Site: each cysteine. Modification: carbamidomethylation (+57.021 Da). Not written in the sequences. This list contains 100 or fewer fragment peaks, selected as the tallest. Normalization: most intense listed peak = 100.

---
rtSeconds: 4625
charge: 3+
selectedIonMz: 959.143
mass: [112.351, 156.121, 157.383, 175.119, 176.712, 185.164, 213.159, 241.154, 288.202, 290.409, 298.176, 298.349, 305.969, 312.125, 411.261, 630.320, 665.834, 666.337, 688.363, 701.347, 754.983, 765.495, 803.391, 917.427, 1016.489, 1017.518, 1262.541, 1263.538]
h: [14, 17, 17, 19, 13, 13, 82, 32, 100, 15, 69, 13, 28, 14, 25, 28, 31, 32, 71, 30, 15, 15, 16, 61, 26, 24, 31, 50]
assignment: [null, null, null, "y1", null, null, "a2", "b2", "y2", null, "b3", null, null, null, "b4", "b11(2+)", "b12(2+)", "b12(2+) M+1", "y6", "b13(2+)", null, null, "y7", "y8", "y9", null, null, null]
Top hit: (+26)-TLGLYGKDQQEAALVDMVNDGVEDLR
P(correct): 0.40
Alternatives: none close
Measured neutral mass: 2874.407 Da

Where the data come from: Origin (species): Homo sapiens. Recorded for this sample: run type: fraction series; material: kidney cortex biopsy, pooled; fraction: gel slice 20. Enzyme: trypsin. Instrument = Q Exactive HF.